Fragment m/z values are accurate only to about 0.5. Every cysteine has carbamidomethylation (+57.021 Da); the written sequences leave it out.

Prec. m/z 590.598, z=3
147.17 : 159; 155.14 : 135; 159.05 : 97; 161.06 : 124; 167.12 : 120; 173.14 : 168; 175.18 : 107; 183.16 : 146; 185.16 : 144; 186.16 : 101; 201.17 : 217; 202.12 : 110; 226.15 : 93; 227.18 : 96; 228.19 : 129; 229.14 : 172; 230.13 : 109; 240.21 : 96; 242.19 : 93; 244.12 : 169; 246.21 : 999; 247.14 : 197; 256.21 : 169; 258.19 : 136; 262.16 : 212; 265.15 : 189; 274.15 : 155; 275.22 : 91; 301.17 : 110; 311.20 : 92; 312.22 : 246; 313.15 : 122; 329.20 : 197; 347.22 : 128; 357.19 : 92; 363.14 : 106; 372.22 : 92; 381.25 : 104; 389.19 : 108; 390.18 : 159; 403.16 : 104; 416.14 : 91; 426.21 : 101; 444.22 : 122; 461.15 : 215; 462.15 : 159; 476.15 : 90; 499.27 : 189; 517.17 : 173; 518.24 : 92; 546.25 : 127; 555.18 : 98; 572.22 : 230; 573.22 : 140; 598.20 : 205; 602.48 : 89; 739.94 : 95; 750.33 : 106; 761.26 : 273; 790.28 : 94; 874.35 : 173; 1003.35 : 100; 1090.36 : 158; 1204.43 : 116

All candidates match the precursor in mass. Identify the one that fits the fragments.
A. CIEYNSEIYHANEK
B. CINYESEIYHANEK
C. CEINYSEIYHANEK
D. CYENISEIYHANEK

A

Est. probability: 99%
Labelled peaks: 147.17: y1+, 390.18: y3+, 461.15: y4+, 598.20: y5+, 761.26: y6+, 381.25: y6++, 874.35: y7+, 1003.35: y8+, 1090.36: y9+, 1204.43: y10+, 274.15: b2+, 403.16: b3+, 246.21: a2+